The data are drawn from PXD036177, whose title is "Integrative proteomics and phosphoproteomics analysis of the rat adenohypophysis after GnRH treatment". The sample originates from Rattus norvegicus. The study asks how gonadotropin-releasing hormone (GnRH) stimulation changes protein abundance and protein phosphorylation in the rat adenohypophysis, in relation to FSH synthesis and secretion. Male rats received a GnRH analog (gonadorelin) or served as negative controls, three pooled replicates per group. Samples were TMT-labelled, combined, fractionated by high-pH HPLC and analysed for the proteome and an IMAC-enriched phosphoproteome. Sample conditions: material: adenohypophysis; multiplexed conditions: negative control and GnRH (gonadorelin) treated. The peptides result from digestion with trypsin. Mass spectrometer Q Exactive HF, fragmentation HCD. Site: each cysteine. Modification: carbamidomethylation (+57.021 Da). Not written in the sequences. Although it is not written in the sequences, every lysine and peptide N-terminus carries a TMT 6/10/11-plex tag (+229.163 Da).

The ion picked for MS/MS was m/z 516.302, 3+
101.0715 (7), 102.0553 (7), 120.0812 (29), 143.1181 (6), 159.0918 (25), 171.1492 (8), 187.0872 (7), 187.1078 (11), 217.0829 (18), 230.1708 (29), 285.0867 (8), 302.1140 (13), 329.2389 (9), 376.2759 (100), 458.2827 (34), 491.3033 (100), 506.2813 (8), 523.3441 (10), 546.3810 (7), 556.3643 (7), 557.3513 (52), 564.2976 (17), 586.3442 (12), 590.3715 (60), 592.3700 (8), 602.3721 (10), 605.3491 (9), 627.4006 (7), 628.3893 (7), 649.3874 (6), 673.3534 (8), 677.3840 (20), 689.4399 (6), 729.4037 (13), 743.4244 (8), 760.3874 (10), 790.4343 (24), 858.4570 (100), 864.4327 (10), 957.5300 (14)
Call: VEVWDVVDK
Confidence in the match: secure
Mods: only the fixed ones | Bond coverage: 8 of 8 | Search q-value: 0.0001 | Source protein: Rab-like protein 6 (Rabl6, A6JT87) | Position in protein: 96-104 | Order taken from the database: none
Peak annotations:
102.0553 immonium E
159.0918 immonium W
230.1708 cleaved tag
302.1140 internal WD
329.2389 b1
376.2759 y1
458.2827 b2
491.3033 y2
557.3513 b3
590.3715 y3
689.4399 y4
743.4244 b4
858.4570 b5
957.5300 b6